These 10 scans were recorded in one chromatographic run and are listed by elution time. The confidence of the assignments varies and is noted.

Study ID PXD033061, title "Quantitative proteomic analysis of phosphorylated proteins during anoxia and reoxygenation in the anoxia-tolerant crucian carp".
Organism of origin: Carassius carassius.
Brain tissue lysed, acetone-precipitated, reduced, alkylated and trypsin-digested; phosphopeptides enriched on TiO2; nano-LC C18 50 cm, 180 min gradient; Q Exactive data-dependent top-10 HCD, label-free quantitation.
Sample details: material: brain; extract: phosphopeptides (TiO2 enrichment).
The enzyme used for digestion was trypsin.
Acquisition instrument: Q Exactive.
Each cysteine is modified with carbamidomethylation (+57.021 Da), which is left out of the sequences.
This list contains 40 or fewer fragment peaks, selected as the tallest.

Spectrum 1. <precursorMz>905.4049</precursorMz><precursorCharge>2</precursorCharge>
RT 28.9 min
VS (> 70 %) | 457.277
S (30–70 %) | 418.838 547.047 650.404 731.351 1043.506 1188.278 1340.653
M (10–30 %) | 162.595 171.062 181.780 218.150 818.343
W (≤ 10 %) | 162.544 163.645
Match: SQSS[Phospho]PSLNQESQPAAAK - tentative; or S[Phospho]QSSPSLNQESQPAAAK - doubtful; or SQS[Phospho]SPSLNQESQPAAAK - doubtful
The peaks do not settle the modification site.
Ions assigned under the best match:
* 457.277 = y5
* 1043.506 = y10
* 218.150 = y2

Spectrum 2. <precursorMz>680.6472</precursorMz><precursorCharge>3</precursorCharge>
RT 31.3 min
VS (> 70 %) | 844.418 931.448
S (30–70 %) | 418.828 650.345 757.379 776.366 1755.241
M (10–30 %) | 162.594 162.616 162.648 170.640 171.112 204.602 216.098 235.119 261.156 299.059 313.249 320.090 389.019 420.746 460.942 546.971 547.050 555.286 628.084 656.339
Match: AVSQQTS[Phospho]VDISSTTSPHSK - tentative; or AVS[Phospho]QQTSVDISSTTSPHSK - doubtful; or AVSQQT[Phospho]SVDISSTTSPHSK - doubtful
The peaks do not settle the modification site.
Ions assigned under the best match:
* 931.448 = y9
* 844.418 = y8
* 757.379 = y7
* 656.339 = y6
* 555.286 = y5
* 171.112 = b2

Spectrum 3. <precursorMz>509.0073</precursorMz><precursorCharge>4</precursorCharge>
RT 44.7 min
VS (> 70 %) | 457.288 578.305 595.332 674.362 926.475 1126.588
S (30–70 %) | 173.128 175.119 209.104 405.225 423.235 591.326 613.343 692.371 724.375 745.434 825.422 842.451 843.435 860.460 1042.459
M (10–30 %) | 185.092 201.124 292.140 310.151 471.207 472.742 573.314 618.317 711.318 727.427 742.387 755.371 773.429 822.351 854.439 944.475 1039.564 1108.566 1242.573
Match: AHTLPATVSLTTESS[Phospho]PGKR - fairly confident; or AHTLPATVSLTTES[Phospho]SPGKR - doubtful
The peaks do not settle the modification site.
Ions assigned under the best match:
* 674.362 = b7-H2O
* 457.288 = y4
* 1042.459 = y9
* 173.128 = internal TV-CO
* 860.460 = b9-H2O
* 423.235 = b4
* 613.343 = y6-H3PO4
* 405.225 = b4-H2O
* 692.371 = b7
* 591.326 = b6
* 209.104 = b2
* 843.435 = y8-H3PO4
* 175.119 = y1
* 742.387 = y7-H3PO4
* 1242.573 = y11
* 773.429 = b8-H2O
* 292.140 = b3-H2O
* 310.151 = b3
* 944.475 = y9-H3PO4
* 711.318 = y6
* 573.314 = b6-H2O
* 472.742 = y9-H3PO4++
* 201.124 = internal TV
* 471.207 = y8++
* 822.351 = y7-H2O

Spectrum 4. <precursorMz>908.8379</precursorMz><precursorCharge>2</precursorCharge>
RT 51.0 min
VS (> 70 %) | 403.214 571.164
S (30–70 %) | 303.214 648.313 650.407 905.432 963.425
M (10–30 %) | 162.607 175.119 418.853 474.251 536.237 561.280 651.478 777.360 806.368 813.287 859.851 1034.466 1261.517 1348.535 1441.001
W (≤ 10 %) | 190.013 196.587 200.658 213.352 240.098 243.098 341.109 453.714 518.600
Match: [Acetyl]-AEQSNS[Phospho]DGEESSAPMR - fairly confident; or [Acetyl]-AEQS[Phospho]NSDGEESSAPMR - doubtful
The peaks do not settle the modification site.
Ions assigned under the best match:
* 403.214 = y3
* 963.425 = y9
* 648.313 = y6
* 1348.535 = y13-H3PO4
* 1261.517 = y12-H3PO4
* 813.287 = b8-H3PO4
* 175.119 = y1
* 777.360 = y7
* 859.851 = parent-H3PO4++
* 474.251 = y4
* 561.280 = y5
* 243.098 = b2

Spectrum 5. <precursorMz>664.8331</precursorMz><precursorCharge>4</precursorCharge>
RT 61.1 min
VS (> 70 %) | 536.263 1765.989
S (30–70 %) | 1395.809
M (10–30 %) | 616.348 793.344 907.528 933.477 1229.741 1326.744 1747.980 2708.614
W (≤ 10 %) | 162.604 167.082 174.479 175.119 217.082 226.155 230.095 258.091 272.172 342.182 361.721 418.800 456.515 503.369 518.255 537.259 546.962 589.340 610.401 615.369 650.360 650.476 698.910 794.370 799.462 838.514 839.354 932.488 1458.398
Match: HGPPFPCPATTPS[Phospho]PPKPAPELKPR - fairly confident
Ions assigned:
* 536.263 = b5
* 1765.989 = y17-H3PO4
* 1395.809 = y13-H3PO4
* 793.344 = b7
* 907.528 = y8
* 1229.741 = y11
* 799.462 = y15-H3PO4++
* 615.369 = y11++
* 932.488 = y17++
* 272.172 = y2
* 518.255 = b5-H2O
* 342.182 = internal PPF
* 258.091 = internal PC
* 226.155 = internal PK
* 230.095 = internal PC-CO
* 175.119 = y1

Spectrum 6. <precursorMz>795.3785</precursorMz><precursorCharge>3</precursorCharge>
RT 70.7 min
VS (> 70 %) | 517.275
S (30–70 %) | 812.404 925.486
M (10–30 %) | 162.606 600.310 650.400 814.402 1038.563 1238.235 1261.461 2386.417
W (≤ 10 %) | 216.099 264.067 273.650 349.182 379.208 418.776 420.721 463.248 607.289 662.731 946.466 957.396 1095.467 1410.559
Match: VAAHTANFLLNTSSGTTT[Phospho]PASSR - fairly confident
Ions assigned:
* 517.275 = y5
* 812.404 = b8
* 925.486 = b9
* 1038.563 = b10
* 600.310 = y6-H3PO4
* 957.396 = y9
* 946.466 = y10-H3PO4
* 349.182 = y3
* 216.099 = internal NT
* 463.248 = b9++
* 379.208 = b4

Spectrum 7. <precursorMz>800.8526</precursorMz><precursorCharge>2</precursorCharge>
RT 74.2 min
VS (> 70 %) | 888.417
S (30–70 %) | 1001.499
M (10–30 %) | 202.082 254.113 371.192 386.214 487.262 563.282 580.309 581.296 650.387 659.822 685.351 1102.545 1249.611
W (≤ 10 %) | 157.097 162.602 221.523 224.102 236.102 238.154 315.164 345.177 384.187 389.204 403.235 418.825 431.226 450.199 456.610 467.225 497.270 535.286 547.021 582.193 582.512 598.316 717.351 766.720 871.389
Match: SPS[Phospho]FTIGNTETPNR - tentative; or S[Phospho]PSFTIGNTETPNR - tentative
The peaks do not settle the modification site.
Ions assigned under the best match:
* 888.417 = y8
* 1001.499 = y9
* 1102.545 = y10
* 1249.611 = y11
* 487.262 = y4
* 386.214 = y3
* 659.822 = y12-H3PO4++
* 254.113 = b3-H3PO4
* 871.389 = y8-NH3
* 582.193 = b5-H2O
* 717.351 = y6
* 157.097 = a2

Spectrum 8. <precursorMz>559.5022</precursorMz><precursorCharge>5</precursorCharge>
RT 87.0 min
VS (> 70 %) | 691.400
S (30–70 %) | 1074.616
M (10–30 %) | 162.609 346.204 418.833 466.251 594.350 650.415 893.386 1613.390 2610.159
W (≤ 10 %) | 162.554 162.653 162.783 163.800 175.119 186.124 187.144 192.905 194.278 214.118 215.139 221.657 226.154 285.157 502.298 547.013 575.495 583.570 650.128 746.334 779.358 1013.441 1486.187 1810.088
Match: LEEKYDDLKEEITLAVNVPKPGHR - fairly confident
Ions assigned:
* 691.400 = y6
* 1074.616 = y10
* 466.251 = y4
* 346.204 = y6++
* 594.350 = y5
* 893.386 = b7
* 285.157 = internal AVN
* 215.139 = a2
* 502.298 = y9++
* 214.118 = internal VN
* 226.154 = internal PK
* 175.119 = y1
* 186.124 = internal VN-CO

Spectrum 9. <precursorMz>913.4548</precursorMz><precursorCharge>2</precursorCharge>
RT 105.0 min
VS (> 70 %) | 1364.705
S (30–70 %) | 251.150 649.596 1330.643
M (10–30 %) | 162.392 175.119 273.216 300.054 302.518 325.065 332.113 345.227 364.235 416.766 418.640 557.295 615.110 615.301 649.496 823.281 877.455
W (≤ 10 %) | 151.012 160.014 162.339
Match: IHLPLNYPPGS[Phospho]PDLGR - fairly confident
Ions assigned:
* 1364.705 = y13-H3PO4
* 251.150 = b2
* 364.235 = b3
* 877.455 = y9-H3PO4
* 345.227 = y3
* 175.119 = y1

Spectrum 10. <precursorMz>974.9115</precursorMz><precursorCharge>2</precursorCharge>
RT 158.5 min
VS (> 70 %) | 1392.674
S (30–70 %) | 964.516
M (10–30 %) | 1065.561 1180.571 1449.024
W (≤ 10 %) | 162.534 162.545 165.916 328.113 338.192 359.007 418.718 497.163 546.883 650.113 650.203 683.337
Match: SSSNT[Phospho]PDDTPIAMMVFR - doubtful; or S[Phospho]SSNTPDDTPIAMMVFR - doubtful; or SS[Phospho]SNTPDDTPIAMMVFR - doubtful; or SSS[Phospho]NTPDDTPIAMMVFR - doubtful
The peaks do not settle the modification site.
Ions assigned under the best match:
* 1392.674 = y12
* 964.516 = y8
* 1180.571 = y10
* 1065.561 = y9
* 683.337 = y5
* 328.113 = internal PDD